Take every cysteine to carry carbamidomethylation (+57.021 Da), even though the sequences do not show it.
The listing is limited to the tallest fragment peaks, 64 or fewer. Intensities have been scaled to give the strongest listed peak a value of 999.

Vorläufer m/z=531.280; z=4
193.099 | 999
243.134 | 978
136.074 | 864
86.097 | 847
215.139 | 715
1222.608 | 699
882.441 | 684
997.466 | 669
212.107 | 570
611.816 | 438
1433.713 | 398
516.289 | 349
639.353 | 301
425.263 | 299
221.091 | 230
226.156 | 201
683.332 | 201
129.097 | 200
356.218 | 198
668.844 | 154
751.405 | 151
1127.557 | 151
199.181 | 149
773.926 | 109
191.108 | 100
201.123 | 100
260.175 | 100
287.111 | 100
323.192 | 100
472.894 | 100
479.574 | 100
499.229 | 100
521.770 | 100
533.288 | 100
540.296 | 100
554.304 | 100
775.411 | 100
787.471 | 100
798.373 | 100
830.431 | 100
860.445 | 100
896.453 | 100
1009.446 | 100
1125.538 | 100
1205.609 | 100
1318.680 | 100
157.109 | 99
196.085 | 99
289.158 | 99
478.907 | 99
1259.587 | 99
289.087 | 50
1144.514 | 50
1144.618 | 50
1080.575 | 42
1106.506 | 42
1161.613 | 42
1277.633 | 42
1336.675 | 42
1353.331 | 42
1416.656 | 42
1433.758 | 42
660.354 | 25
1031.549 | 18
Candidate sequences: {"GYLELIPNPKDNEVDHIR": "99%"}
Modifications: none
Intensity explained: 69%
Protein: Lengsin (LGSN, F1MZE0)
Taxon: Bos taurus
Residues the ladder does not order: G1-Y2, L3-E4, P9-K10, N12-E13, H16-R18
Assigned peaks:
193.099 | 999 = a2
243.134 | 978 = int(LE)
136.074 | 864 = Y immonium
86.097 | 847 = L/I immonium
215.139 | 715 = int(LE-CO)
1222.608 | 699 = y10
882.441 | 684 = y7
997.466 | 669 = y8
212.107 | 570 = ?
611.816 | 438 = y10(2+)
1433.713 | 398 = y12
516.289 | 349 = ?
639.353 | 301 = y5
425.263 | 299 = y3
221.091 | 230 = b2
226.156 | 201 = int(PK)
683.332 | 201 = int(PKDNEV)
129.097 | 200 = ?
356.218 | 198 = int(LEL)
668.844 | 154 = y11(2+)
751.405 | 151 = ?
1127.557 | 151 = ?
199.181 | 149 = ?
773.926 | 109 = ?
191.108 | 100 = ?
201.123 | 100 = ?
260.175 | 100 = ?
287.111 | 100 = ?
323.192 | 100 = ?
472.894 | 100 = ?
479.574 | 100 = ?
499.229 | 100 = y8(2+)
521.770 | 100 = ?
533.288 | 100 = ?
540.296 | 100 = y4
554.304 | 100 = b10-H2O(2+)
775.411 | 100 = ?
787.471 | 100 = ?
798.373 | 100 = ?
830.431 | 100 = y14(2+)
860.445 | 100 = ?
896.453 | 100 = ?
1009.446 | 100 = ?
1125.538 | 100 = ?
1205.609 | 100 = y10-NH3
1318.680 | 100 = ?
157.109 | 99 = y1-H2O
196.085 | 99 = ?
289.158 | 99 = ?
478.907 | 99 = ?
1259.587 | 99 = ?
289.087 | 50 = ?
1144.514 | 50 = ?
1144.618 | 50 = ?
1080.575 | 42 = ?
1106.506 | 42 = ?
1161.613 | 42 = ?
1277.633 | 42 = ?
1336.675 | 42 = y11
1353.331 | 42 = ?
1416.656 | 42 = ?
1433.758 | 42 = ?
660.354 | 25 = ?
1031.549 | 18 = ?

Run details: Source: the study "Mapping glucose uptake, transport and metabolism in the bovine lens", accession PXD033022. Organism of origin: Bos taurus. Protein cleavage by trypsin. Instrument for these spectra: TripleTOF 5600.